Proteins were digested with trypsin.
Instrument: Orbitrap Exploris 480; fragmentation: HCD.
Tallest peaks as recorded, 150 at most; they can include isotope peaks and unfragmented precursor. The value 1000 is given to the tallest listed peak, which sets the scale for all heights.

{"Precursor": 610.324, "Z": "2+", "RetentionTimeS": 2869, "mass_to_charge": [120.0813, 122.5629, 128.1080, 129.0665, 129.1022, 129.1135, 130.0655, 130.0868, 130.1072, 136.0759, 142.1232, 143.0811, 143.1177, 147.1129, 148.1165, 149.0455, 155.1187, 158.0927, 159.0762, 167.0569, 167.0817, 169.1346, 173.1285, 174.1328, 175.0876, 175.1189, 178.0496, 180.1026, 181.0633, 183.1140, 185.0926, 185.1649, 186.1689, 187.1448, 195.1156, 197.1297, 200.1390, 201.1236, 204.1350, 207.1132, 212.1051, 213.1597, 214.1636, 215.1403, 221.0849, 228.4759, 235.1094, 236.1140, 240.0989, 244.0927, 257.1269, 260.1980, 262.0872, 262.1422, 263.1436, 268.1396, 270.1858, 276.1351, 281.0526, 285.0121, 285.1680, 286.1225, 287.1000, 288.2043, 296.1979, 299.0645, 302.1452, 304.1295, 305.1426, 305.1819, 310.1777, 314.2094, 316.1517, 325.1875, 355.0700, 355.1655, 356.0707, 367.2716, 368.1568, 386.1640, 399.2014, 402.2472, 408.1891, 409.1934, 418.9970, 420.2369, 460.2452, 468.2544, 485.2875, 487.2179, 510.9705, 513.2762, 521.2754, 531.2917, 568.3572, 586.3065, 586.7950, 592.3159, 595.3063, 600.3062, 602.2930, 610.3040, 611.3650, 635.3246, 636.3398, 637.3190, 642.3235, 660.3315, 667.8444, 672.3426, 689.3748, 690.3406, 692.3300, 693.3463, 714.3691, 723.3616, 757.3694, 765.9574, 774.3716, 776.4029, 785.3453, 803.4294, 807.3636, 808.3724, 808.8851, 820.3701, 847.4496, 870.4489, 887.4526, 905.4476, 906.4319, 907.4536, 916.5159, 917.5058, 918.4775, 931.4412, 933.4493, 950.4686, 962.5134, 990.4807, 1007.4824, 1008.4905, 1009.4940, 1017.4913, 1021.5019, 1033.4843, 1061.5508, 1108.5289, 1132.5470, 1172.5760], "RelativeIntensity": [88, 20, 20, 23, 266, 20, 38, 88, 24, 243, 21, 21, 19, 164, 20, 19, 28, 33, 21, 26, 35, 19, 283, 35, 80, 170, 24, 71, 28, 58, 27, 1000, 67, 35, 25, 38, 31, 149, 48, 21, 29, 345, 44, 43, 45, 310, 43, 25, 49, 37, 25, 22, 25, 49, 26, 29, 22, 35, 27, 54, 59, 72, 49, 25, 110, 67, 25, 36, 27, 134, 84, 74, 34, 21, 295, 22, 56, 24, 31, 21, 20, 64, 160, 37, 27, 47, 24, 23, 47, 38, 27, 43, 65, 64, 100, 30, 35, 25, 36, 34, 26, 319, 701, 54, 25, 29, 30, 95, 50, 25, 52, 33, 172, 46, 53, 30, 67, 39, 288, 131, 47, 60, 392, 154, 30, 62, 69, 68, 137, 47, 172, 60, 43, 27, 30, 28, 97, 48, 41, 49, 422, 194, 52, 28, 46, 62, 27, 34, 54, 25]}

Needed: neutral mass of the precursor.
The m/z less the proton mass (1.00728), all multiplied by 2, is 1218.633 Da.

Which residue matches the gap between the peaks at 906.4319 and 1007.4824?
Spacing 101.0505 -> threonine (T), residue mass 101.0477.

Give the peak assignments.
* 147.1129 = y1 +K
* 204.1350 = y2 +G
* 305.1819 = y3 +T
* 408.1891 = y4 +C
* 521.2754 = y5 +I
* 635.3246 = y6 +N
* 692.3300 = y7 +G
* 807.3636 = y8 +D
* 906.4319 = y9 +V
* 1007.4824 = y10 +T
* 213.1597 = b2 +VI
* 314.2094 = b3 +T
* 129.1022 = y1-H2O
* 130.0868 = y1-NH3
* 296.1979 = b3-H2O
* 185.1649 = a2
* 262.0872 = int. CTG
* 287.1000 = int. DGN
* 316.1517 = int. TVD
* 386.1640 = int. VDGN
* 148.1165 = y1 isotope
* 186.1689 = a2 isotope
* 214.1636 = b2 isotope
* 409.1934 = y4 isotope
* 808.3724 = y8 isotope
* 1008.4905 = y10 isotope
* 1009.4940 = y10 2nd isotope

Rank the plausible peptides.
VITVDGNICTGK
Assignment confidence: firm

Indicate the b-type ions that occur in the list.
b2 and b3.

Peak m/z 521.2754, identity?
m/z 521.2754 represents y5, namely the last 5 residues (ICTGK), charge 1+.